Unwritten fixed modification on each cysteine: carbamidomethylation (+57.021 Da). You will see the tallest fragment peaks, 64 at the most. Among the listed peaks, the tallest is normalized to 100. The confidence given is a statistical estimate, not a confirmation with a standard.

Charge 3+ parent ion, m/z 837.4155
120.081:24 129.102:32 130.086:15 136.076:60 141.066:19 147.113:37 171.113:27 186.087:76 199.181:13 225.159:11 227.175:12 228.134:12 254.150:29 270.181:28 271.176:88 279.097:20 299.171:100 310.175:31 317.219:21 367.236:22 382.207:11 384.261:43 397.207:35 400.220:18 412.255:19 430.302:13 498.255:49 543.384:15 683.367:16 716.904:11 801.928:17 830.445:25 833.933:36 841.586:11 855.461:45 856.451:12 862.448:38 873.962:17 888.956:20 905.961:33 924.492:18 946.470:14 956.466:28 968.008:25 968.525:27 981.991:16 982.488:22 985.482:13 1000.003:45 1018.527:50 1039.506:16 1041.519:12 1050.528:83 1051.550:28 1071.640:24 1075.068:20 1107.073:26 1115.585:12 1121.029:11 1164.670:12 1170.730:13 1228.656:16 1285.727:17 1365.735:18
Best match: LGVYDADGDGDFDVDDAKVLLGLK - 99%
Formula: C111H172N26O40 | Calculated monoisotopic mass: 2509.2224 Da | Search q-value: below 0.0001 | Organism: Mus musculus | Observed mass: 2509.225 Da
Fragment ions:
120.081 24 Imm-F
129.102 32 y1-H2O
130.086 15 y1-NH3
136.076 60 Imm-Y
141.066 19 unassigned
147.113 37 y1
171.113 27 b2
186.087 76 unassigned
199.181 13 unassigned
225.159 11 unassigned
227.175 12 unassigned
228.134 12 unassigned
254.150 29 unassigned
270.181 28 b3
271.176 88 unassigned
279.097 20 unassigned
299.171 100 unassigned
310.175 31 unassigned
317.219 21 y3
367.236 22 unassigned
382.207 11 unassigned
384.261 43 unassigned
397.207 35 unassigned
400.220 18 unassigned
412.255 19 unassigned
430.302 13 y4
498.255 49 unassigned
543.384 15 y5
683.367 16 unassigned
716.904 11 y13++
801.928 17 unassigned
830.445 25 unassigned
833.933 36 unassigned
841.586 11 y8
855.461 45 unassigned
856.451 12 unassigned
862.448 38 unassigned
873.962 17 unassigned
888.956 20 y17++
905.961 33 unassigned
924.492 18 unassigned
946.470 14 y18++
956.466 28 unassigned
968.008 25 unassigned
968.525 27 unassigned
981.991 16 y19++
982.488 22 y19++ 13C
985.482 13 unassigned
1000.003 45 unassigned
1018.527 50 unassigned
1039.506 16 y20++
1041.519 12 unassigned
1050.528 83 unassigned
1051.550 28 unassigned
1071.640 24 y10
1075.068 20 unassigned
1107.073 26 unassigned
1115.585 12 unassigned
1121.029 11 y21++
1164.670 12 unassigned
1170.730 13 unassigned
1228.656 16 unassigned
1285.727 17 y12
1365.735 18 unassigned
Apparently also in the isolation window: GGALLTSTSGPGFHLM[+15.9949]LPFITSYK (3+), giving b3 186.087, b4 299.171, y2 310.175, y3 397.207, b5 412.255, y4 498.255, y7 855.461, y9 1115.585, y10 1228.656

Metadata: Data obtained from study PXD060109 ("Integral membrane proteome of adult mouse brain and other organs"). This sample is of Mus musculus origin. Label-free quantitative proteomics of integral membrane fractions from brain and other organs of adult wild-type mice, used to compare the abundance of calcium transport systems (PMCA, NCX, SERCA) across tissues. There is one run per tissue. Sample details: genotype: wild type; material: kidney; extract: integral membrane fraction (carbonate-extracted); time: adult. Proteins were subjected to digestion with trypsin.